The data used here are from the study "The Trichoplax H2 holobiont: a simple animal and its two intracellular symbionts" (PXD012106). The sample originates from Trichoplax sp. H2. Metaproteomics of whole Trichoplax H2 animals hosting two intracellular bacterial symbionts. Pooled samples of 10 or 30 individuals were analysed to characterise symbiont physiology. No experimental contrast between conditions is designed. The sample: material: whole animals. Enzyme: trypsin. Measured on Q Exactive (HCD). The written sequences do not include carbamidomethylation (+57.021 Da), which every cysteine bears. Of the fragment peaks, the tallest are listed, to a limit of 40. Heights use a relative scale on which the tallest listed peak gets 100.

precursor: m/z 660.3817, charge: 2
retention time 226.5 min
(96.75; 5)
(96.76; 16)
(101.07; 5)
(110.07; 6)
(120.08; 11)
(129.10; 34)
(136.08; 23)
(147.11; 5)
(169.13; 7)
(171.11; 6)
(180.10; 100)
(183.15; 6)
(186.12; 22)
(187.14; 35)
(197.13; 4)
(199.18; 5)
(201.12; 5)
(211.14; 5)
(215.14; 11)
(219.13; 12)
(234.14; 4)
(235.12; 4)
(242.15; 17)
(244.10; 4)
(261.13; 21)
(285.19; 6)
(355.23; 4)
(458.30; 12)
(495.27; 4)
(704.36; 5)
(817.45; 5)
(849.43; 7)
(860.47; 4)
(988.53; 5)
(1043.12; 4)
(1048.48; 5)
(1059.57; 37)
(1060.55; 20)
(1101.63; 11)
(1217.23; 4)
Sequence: GKVPTTYIQILS (confidence 90%)
Mods: none | Molecular formula: C61H102N14O18 | Monoisotopic mass: 1318.7497 Da | Precursor error: -0.6 ppm | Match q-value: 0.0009 | Precursor neutral mass: 1318.749 Da
What each peak is: immonium Y at 136.08, b2+ at 186.12, y2+ at 219.13, b10+ at 1101.63, b3+ at 285.19, immonium Q at 101.07, b9+ at 988.53, y2-H2O+ at 201.12